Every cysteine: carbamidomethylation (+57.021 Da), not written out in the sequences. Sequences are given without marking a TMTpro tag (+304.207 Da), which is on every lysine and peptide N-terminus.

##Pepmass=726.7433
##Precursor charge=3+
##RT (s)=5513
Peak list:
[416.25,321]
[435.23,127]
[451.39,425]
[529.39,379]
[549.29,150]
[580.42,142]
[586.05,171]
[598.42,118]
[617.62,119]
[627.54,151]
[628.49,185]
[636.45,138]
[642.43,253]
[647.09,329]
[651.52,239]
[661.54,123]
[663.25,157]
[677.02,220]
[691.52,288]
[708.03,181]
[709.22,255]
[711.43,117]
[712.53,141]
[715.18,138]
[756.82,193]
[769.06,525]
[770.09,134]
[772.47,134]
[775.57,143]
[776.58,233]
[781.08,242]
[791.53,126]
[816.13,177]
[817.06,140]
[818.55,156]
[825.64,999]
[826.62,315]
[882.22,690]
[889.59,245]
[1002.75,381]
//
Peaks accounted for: [(416.25, "y3 +QLR"), (529.39, "y4 +L"), (642.43, "y5 +L"), (776.58, "b4"), (889.59, "b5 +L"), (647.09, "b9++"), (712.53, "b10++ +M"), (769.06, "b11++ +L"), (825.64, "b12++ +L"), (882.22, "b13++ +L"), (1002.75, "b15++ +QL"), (580.42, "b8-H2O++")]
Proposed peptide: TLQELSSNDMLLLQLR (90%)
Molecular formula: C88[13C]7H165N23[15N]2O30S; Cleavages seen: 8 of 15; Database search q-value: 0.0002; Protein match: ARL14 effector protein (ARL14EP, Q8N8R7); Location: 30-45; Precursor neutral mass: 2177.208 Da

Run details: The analysed material came from Homo sapiens. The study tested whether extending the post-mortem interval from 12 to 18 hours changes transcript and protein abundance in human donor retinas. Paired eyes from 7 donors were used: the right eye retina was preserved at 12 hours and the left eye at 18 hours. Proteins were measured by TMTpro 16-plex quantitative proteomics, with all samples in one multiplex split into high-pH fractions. Sample conditions: material: retina (macular punch inferior to fovea); mixed in multiplex: post-mortem interval 12 h and 18 h, 7 donors; fraction: high pH fraction 29% acetonitrile. Proteolysis: trypsin. Instrument: Orbitrap Eclipse, CID. Fragment m/z values are accurate only to about 0.5.